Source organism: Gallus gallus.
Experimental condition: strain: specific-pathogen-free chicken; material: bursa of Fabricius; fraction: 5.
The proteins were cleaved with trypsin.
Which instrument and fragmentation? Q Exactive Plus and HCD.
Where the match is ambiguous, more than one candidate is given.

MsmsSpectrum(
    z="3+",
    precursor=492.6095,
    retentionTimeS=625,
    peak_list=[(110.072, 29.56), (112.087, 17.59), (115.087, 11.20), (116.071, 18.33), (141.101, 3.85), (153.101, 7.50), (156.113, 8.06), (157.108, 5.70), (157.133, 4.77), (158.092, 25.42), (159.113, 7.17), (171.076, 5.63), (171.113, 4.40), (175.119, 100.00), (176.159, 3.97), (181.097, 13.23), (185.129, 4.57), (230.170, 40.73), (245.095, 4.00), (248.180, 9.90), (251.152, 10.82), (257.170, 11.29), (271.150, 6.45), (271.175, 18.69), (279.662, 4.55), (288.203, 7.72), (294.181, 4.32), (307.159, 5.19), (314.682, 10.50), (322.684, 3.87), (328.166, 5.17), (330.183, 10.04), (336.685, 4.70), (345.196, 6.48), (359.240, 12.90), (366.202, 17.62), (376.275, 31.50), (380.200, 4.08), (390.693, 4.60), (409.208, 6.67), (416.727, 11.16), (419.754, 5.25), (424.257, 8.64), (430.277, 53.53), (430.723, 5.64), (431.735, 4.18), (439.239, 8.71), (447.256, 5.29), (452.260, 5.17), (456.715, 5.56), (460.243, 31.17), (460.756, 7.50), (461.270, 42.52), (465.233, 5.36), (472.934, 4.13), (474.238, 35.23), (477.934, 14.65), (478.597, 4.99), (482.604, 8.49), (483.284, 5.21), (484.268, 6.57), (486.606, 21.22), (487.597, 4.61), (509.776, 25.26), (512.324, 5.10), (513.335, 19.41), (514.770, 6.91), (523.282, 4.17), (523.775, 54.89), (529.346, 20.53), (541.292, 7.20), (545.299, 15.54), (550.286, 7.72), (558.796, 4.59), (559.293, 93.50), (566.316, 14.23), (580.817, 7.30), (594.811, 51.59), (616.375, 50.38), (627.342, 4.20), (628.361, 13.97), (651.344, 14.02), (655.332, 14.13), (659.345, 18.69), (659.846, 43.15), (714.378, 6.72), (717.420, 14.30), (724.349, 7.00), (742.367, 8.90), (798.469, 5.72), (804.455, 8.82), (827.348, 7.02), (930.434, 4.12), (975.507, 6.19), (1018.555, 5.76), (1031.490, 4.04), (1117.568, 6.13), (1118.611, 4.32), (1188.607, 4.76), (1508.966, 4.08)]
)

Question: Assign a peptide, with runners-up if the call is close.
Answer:
1. [+229.1629]-DRGNSTSVAALR | 99%

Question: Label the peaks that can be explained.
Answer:
  112.09 immonium R-NH3
  157.11 y1-H2O
  157.13 int(AL-CO)
  158.09 y1-NH3
  171.11 int(VA)
  175.12 y1
  185.13 int(AL)
  230.17 tag ion
  251.15 b2^2
  271.15 b3-NH3^2
  271.18 y2-NH3
  279.66 b3^2
  288.20 y2
  328.17 b4-NH3^2
  336.69 b4^2
  345.20 b1
  359.24 y3
  380.20 b5^2
  430.28 y4
  430.72 b6^2
  465.23 b7-H2O^2
  474.24 b7^2
  483.28 b2-H2O
  484.27 b2-NH3
  486.61 p-H2O^3
  512.32 y5-NH3
  514.77 b8-H2O^2
  523.78 b8^2
  529.35 y5
  541.29 b3-NH3
  550.29 b9-H2O^2
  559.29 b9^2
  566.32 y11^2
  594.81 b10^2
  616.38 y6
  651.34 b11^2
  655.33 b4-NH3
  717.42 y7
  742.37 b5-NH3
  804.46 y8
  930.43 b7-NH3
  975.51 y10
  1117.57 b9
  1188.61 b10

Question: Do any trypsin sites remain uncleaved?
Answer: 1 altogether: after R2.

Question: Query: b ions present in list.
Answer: b1, b2, b3, b4, b5, b6, b7, b8, b9, b10 and b11.

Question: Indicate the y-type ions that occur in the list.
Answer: y1, y2, y3, y4, y5, y6, y7, y8, y10 and y11.

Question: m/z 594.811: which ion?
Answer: The peak at m/z 594.811 comes from b10^2, that is, the first 10 residues (DRGNSTSVAA), charge 2+.